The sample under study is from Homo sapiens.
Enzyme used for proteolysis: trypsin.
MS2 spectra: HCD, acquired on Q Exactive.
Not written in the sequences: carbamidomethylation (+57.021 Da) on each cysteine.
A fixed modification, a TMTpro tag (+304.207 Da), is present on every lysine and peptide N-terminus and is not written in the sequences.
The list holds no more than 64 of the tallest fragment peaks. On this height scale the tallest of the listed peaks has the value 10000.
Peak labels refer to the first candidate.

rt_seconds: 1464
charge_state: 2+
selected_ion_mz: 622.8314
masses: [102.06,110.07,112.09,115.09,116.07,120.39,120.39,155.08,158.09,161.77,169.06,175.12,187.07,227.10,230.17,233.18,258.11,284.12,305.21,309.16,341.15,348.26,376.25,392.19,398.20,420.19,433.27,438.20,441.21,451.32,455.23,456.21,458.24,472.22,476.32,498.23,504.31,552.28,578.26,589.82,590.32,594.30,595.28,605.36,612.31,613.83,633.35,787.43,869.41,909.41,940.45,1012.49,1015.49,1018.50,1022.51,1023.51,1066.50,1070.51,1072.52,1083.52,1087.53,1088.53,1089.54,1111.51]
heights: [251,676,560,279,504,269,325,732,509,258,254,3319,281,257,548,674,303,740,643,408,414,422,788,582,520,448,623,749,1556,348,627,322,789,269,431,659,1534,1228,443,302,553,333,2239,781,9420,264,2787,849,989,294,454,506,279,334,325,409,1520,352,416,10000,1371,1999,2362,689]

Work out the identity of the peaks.
y1+ 175.12, y4+ 458.24, y6+ 612.31, y9+ 869.41, b1+ 376.25, b2+ 433.27, b3+ 504.31, b4+ 633.35, b6+ 787.43, y1-NH3+ 158.09, y4-NH3+ 441.21, y5-NH3+ 498.23, y6-H2O+ 594.30, y6-NH3+ 595.28, a1+ 348.26, a3+ 476.32, a4+ 605.36, precursor-H2O++ 613.83, int. PG 155.08, int. GE-H2O 169.06, int. GE 187.07, int. EP 227.10, int. GAE 258.11, int. EPG 284.12, int. PGPG 309.16, int. GPGE 341.15, int. PGPGE 438.20, imm. E 102.06, imm. R-NH3 112.09, intact tag 305.21

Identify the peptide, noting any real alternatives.
AGAEPGPGER
Assignment confidence: confident, 99%

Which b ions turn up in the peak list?
b1, b2, b3, b4 and b6.

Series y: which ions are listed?
y1, y4, y6 and y9.

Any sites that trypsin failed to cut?
Missed sites: 0.

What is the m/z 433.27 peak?
At m/z 433.27: b2+, corresponding to the first 2 residues (AG), charge 1+.